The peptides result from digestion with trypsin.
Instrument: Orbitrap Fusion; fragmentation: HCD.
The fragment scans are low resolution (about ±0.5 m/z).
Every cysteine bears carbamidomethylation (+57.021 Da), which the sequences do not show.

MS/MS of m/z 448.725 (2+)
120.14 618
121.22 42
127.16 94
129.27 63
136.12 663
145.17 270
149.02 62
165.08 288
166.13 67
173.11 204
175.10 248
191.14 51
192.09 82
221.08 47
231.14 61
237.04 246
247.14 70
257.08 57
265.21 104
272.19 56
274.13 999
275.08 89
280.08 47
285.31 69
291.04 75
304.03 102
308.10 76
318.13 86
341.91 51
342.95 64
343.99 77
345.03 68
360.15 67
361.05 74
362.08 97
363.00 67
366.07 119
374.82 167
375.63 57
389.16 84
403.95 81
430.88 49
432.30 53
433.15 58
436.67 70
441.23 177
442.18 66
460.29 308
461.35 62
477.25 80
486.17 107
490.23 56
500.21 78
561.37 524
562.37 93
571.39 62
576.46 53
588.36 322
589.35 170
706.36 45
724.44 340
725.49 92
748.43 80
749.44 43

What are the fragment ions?
136.12 imm Y
145.17 a2
173.11 b2
175.10 y1
274.13 y2
308.10 a3
318.13 b3-H2O
389.16 y3
460.29 y4
461.35 y4 M+1
490.23 b5-H2O
561.37 y5
562.37 y5 M+1
706.36 y6-H2O
724.44 y6
725.49 y6 M+1

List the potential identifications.
ATYTADVR
Confidence in the match: 99%
Other candidates: n/a

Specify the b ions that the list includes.
b2.

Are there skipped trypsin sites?
Zero.

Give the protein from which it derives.
OsmC family protein (KEC54_23915, A0AAX3WEZ6), residues 2 to 9; the same sequence is also encoded elsewhere (other genes: 2).